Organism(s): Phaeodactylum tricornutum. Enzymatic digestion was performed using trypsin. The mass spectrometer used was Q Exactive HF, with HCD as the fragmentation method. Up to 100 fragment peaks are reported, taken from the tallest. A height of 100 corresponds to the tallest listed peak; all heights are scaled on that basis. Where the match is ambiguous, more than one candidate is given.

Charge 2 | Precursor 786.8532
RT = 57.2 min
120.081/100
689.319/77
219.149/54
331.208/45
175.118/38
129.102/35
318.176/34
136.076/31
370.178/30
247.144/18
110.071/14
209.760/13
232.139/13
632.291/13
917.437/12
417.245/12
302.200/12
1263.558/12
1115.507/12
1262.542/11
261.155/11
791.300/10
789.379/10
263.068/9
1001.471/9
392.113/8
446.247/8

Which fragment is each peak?
120.08 = imm. F, 689.32 = y7, 219.15 = a2, 331.21 = y3, 175.12 = y1, 247.14 = b2, 232.14 = y2, 632.29 = y6, 917.44 = y9, 263.07 = int DM(+15.99), 392.11 = int DM(+15.99)E

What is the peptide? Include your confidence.
VFFDM(+15.99)EVGGEDVGR, probability 0.99